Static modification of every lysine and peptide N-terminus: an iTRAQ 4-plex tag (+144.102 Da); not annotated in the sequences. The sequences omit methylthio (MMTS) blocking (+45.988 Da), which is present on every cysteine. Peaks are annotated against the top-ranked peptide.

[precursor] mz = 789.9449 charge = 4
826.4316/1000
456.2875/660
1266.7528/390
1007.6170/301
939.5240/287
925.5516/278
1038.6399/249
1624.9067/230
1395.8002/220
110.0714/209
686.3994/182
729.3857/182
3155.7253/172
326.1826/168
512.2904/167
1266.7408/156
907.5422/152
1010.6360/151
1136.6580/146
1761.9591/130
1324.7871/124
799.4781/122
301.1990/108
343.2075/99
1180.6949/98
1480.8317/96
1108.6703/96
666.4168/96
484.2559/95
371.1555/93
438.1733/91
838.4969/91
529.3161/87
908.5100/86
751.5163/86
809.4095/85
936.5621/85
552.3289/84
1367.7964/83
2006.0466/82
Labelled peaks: 826.43 y8, 456.29 y4, 1266.75 b10, 939.52 y9, 925.55 b7, 1038.64 b8, 1624.91 y14, 1395.80 b11, 110.07 immonium H, 729.39 y7, 326.18 y3-NH3, 512.29 b3-NH3, 907.54 b7-H2O, 1761.96 y15, 1324.79 y11, 343.21 y3, 371.16 int PGTD, 438.17 int HGQD, 529.32 b3, 809.41 y8-NH3, 1367.80 a11, 2006.05 y17
Proposed peptide: DLRPVISLLDEHGQDLKLPGTDLPAR (near certain)
PTMs: only the fixed ones
Theoretical neutral mass: 3155.7546 Da
Precursor mass error: -1.3 ppm
Intensity explained: 69%
Cleavages seen: 13 of 25
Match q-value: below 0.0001
Protein: DNA-directed RNA polymerase subunit beta' (rpoC, A0A179B8W5)
Position in protein: 1061-1086
Species: Acidithiobacillus ferrooxidans
Order not shown by the fragments: D1-R3, P4-S7, G13-D15, L16-K17, G20-D22, P24-R26

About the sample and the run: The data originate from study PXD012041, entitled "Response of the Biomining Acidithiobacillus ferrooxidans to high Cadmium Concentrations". Source species: Acidithiobacillus ferrooxidans ATCC 53993. The sample: strain: ATCC 53993; material: cells; itraq mix: control (114), adapted to 100 mM CdSO4 (115), 60 min shock in 75 mM CdSO4 (116). Digestion: trypsin. Recorded on TripleTOF 5600.